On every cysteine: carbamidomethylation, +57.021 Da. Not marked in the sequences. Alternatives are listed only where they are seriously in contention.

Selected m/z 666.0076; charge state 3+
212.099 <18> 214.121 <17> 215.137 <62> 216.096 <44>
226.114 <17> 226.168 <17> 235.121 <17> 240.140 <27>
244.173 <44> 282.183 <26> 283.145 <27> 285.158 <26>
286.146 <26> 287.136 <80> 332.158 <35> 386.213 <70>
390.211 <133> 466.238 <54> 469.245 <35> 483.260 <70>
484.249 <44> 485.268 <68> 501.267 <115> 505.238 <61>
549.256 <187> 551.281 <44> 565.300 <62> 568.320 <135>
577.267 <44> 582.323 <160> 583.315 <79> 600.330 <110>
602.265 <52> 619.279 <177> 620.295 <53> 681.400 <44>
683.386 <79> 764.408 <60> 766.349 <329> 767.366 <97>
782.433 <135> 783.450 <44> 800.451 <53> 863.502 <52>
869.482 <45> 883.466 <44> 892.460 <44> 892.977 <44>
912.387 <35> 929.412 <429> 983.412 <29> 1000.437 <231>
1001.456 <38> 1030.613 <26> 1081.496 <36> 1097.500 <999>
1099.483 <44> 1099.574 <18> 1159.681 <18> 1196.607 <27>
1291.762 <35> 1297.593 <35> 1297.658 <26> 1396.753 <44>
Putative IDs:
- TITNAVVTVPAYFNDSQR	confident
Modified residues: none
Formula: C88H138N24O29
Calculated mass: 1995.0062 Da
Share of listed intensity explained: 69%
Order not shown by the fragments: T1-I2, T3-A5, S16-R18
Assigned peaks: 215.137 b2, 216.096 int. TN, 285.158 int. NAV, 286.146 y2-NH3, 287.136 int. TNA, 332.158 int. PAY, 390.211 y3, 483.260 b5-H2O, 484.249 b5-NH3, 501.267 b5, 505.238 y4, 549.256 y9++, 582.323 b6-H2O, 583.315 b6-NH3, 600.330 b6, 619.279 y5, 681.400 b7-H2O, 766.349 y6, 782.433 b8-H2O, 800.451 b8, 912.387 y7-NH3, 929.412 y7, 983.412 y8-NH3, 1000.437 y8, 1097.500 y9, 1297.593 y11

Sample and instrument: The sample was taken from Oncorhynchus mykiss. Sample details: material: posterior intestinal mucosa; treatment: mock exposure (sterile tryptic soya broth); time: 3 days post exposure; extract: FASP tryptic digest. The digest was prepared with trypsin. Acquisition instrument: TripleTOF 5600.